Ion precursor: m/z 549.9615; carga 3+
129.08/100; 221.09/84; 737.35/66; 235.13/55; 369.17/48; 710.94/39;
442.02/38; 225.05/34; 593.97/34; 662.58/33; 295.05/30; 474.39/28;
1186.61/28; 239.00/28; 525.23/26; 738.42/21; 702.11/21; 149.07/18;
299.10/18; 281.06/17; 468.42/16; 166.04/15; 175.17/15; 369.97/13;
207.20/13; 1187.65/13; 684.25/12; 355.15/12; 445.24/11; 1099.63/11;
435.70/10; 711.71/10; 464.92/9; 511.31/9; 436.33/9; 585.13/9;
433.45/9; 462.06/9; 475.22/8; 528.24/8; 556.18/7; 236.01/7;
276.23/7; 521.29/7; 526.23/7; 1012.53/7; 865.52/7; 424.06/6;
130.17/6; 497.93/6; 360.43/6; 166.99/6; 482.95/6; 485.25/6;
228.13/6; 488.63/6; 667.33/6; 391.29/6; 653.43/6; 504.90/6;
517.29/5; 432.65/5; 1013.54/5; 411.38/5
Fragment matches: 737.35 y6, 369.17 y6²⁺, 710.94 y12²⁺, 442.02 y11³⁺, 593.97 y10²⁺, 662.58 y11²⁺, 474.39 y12³⁺, 1186.61 y10, 525.23 y4, 738.42 y6 13C, 175.17 y1, 1187.65 y10 13C, 445.24 b4-NH3, 1099.63 y9, 433.45 y7²⁺, 462.06 b4, 521.29 a5, 526.23 y4 13C, 1012.53 y8, 865.52 y7, 497.93 y8-H2O²⁺, 228.13 b2, 653.43 y11-H2O²⁺, 504.90 b9²⁺, 1013.54 y8 13C, 411.38 y3
Match: VKPHSSFKPDNHVR 99%
Elemental formula: C73H114N24O20
Error: -0.9 ppm
Share of listed intensity explained: 43%
Bond coverage: 11 of 13
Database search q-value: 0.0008
Source protein: Protein PRRC2C (PRRC2C, Q9Y520)
Residues: 1299-1312
Precursor neutral mass: 1646.863 Da
Termini: one end was not made by the enzyme

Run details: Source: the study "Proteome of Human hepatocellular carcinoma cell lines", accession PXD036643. The sample analysed here came from Homo sapiens. Conditions of this sample: run type: fraction series; strain: HCCLM3; material: cultured cells; health: hepatocellular carcinoma; medium: DMEM with 10% fetal bovine serum; extract: whole-cell lysate tryptic peptides, high-pH reversed-phase fractionated; fraction: 4. Enzymatic digestion was performed using trypsin. Acquisition details: instrument Q Exactive HF, fragmentation HCD. Fragment masses are of low resolution, good to about 0.5 m/z.